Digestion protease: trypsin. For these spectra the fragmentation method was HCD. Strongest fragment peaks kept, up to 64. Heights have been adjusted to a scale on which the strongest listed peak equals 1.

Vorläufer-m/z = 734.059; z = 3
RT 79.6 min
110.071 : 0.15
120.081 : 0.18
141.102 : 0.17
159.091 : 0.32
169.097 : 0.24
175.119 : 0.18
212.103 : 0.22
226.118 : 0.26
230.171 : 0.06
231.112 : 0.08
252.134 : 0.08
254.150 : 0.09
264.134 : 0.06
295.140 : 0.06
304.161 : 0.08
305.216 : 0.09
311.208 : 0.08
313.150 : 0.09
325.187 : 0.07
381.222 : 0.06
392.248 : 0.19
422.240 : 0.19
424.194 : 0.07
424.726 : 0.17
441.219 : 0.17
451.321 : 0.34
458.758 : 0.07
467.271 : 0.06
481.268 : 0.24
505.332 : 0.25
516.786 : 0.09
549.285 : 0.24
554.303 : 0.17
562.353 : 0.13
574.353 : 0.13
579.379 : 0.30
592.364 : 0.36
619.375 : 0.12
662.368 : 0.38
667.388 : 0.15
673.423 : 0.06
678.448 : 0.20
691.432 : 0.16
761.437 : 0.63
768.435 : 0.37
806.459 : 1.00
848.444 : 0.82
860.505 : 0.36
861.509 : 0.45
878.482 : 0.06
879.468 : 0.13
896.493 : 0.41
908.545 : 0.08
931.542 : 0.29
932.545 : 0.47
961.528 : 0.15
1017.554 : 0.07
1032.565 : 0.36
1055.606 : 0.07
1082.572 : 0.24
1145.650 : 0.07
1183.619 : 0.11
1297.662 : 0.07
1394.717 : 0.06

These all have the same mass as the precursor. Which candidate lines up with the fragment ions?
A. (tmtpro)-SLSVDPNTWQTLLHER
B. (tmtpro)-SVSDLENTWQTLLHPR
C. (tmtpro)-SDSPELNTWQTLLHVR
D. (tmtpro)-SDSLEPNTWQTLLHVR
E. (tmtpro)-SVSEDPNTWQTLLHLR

A, peptide (tmtpro)-SLSVDPNTWQTLLHER.

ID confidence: almost certain, 99%
Fragment matches:
m/z 110.071: imm. H
m/z 159.091: imm. W
m/z 175.119: y1
m/z 295.140: internal PNT-18
m/z 304.161: y2
m/z 305.216: tag ion
m/z 313.150: internal PNT
m/z 392.248: b1
m/z 424.194: y3-17
m/z 441.219: y3
m/z 505.332: b2
m/z 554.303: y4
m/z 574.353: b3-18
m/z 592.364: b3
m/z 667.388: y5
m/z 673.423: b4-18
m/z 691.432: b4
m/z 768.435: y6
m/z 806.459: b5
m/z 878.482: y7-18
m/z 879.468: y7-17
m/z 896.493: y7
m/z 1017.554: b7
m/z 1082.572: y8
m/z 1183.619: y9
m/z 1297.662: y10
m/z 1394.717: y11